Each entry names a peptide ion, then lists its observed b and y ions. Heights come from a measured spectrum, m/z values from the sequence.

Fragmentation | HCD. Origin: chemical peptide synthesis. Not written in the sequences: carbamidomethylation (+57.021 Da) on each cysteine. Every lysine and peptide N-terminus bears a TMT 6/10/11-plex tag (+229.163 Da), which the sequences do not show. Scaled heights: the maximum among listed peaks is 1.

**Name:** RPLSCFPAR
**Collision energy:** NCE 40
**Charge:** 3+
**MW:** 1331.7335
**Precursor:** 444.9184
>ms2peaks
"172.11","0.07" "y3²⁺";
"175.12","1.00" "y1";
"193.64","0.08" "b1²⁺";
"242.17","0.02" "b2²⁺";
"246.16","0.10" "y2";
"298.71","0.03" "b3²⁺";
"342.22","0.10" "b4²⁺";
"343.21","0.67" "y3";
"386.27","0.07" "b1";
"422.24","0.62" "b5²⁺";
"474.24","0.03" "y8²⁺";
"490.28","0.28" "y4";
"495.77","0.22" "b6²⁺";
"544.30","0.06" "b7²⁺";
"579.82","0.05" "b8²⁺";
"596.41","0.02" "b3";
"650.31","0.21" "y5";
"683.44","0.03" "b4";
"737.34","0.34" "y6";
"843.47","0.06" "b5";
"850.42","0.08" "y7";
"947.48","0.29" "y8";
"990.54","0.05" "b6"

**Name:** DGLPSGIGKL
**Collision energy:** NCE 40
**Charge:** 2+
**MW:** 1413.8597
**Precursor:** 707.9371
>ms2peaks
"345.20","0.45" "b1";
"402.22","1.00" "b2";
"450.79","0.01" "y7²⁺";
"489.36","0.12" "y2";
"515.30","0.85" "b3";
"546.38","0.46" "y3";
"612.36","0.07" "b4";
"642.39","0.09" "b9²⁺";
"659.47","0.08" "y4";
"699.39","0.08" "b5";
"716.49","0.17" "y5";
"756.41","0.17" "b6";
"803.52","0.15" "y6";
"869.49","0.10" "b7";
"900.57","0.70" "y7";
"926.51","0.03" "b8";
"1013.66","0.02" "y8";
"1070.68","0.11" "y9"

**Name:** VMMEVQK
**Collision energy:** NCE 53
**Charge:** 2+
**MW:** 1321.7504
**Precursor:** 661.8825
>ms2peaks
"329.24","1.00" "b1";
"376.28","0.21" "y1";
"460.28","0.62" "b2";
"504.33","0.08" "y2";
"591.32","0.18" "b3";
"603.40","0.03" "y3";
"720.36","0.15" "b4";
"819.43","0.01" "b5"

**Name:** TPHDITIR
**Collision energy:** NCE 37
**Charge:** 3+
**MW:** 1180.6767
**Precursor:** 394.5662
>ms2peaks
"175.12","0.44" "y1";
"283.17","0.21" "b3²⁺";
"288.20","0.09" "y2";
"331.22","1.00" "b1";
"340.68","0.33" "b4²⁺";
"377.71","0.05" "y6²⁺";
"389.25","0.24" "y3";
"426.24","0.02" "y7²⁺";
"428.27","0.07" "b2";
"502.33","0.29" "y4";
"565.33","0.03" "b3";
"617.36","0.33" "y5";
"680.36","0.03" "b4";
"754.42","0.04" "y6";
"851.47","0.01" "y7"

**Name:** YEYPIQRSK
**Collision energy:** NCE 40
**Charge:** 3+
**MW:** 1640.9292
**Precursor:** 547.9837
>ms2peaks
"310.21","0.05" "y3²⁺";
"374.24","0.05" "y4²⁺";
"376.28","0.24" "y1";
"393.23","0.25" "b1";
"430.78","0.01" "y5²⁺";
"463.31","0.51" "y2";
"479.31","0.21" "y6²⁺";
"522.28","1.00" "b2";
"560.84","0.47" "y7²⁺";
"590.32","0.09" "b7²⁺";
"619.41","0.02" "y3";
"625.36","0.16" "y8²⁺";
"633.84","0.02" "b8²⁺";
"685.34","0.96" "b3";
"747.47","0.02" "y4";
"782.39","0.07" "b4";
"860.55","0.01" "y5";
"895.48","0.07" "b5";
"957.60","0.11" "y6";
"1023.53","0.03" "b6";
"1120.67","0.02" "y7";
"1249.71","0.02" "y8"

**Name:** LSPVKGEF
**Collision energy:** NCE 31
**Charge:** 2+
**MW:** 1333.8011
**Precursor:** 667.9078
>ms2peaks
"343.25","0.51" "b1";
"430.29","0.45" "b2";
"453.27","0.03" "y6²⁺";
"492.34","0.26" "b5²⁺";
"520.85","0.11" "b6²⁺";
"585.37","0.80" "b7²⁺";
"626.41","0.10" "b4";
"709.41","0.20" "y4";
"808.48","0.05" "y5";
"905.53","0.78" "y6";
"992.56","1.00" "y7"